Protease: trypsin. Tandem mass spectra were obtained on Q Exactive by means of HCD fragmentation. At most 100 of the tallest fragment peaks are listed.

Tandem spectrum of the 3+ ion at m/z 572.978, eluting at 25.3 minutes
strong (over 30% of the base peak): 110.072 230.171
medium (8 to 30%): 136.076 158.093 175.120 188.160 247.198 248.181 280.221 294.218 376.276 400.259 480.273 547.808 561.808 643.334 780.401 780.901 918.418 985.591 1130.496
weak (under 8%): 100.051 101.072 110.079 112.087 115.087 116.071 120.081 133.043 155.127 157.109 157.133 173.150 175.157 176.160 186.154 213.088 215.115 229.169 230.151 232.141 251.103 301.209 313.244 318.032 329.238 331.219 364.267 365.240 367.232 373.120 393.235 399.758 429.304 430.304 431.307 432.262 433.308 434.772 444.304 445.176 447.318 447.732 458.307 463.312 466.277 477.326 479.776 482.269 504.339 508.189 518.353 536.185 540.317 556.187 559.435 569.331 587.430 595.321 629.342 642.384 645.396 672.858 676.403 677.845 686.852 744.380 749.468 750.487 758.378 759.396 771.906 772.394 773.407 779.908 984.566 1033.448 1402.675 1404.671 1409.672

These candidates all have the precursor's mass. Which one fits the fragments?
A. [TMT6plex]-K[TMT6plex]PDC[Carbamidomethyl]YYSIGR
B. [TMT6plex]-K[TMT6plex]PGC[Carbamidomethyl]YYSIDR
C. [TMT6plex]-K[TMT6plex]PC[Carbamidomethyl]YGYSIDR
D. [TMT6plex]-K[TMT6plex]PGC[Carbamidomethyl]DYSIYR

Choice A ([TMT6plex]-K[TMT6plex]PDC[Carbamidomethyl]YYSIGR).

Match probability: 0.99
Peak annotations: y1 175.120, y2 232.141, y4 432.262, y5 595.321, y6 758.378, y7 918.418, y8 1033.448, y9 1130.496, b1 587.430, b1(2+) 294.218, b3(2+) 400.259, b4(2+) 480.273, b5(2+) 561.808, b6(2+) 643.334, b7(2+) 686.852, b9(2+) 771.906, y1-H2O 157.109, y1-NH3 158.093, y2-NH3 215.115, b7-H2O(2+) 677.845, a1 559.435, int(PDC[Carbamidomethyl]) 373.120, int(PDC[Carbamidomethyl]Y) 536.185, imm R-NH3 112.087, imm C(cam) 133.043, imm Y 136.076, tag ion 230.171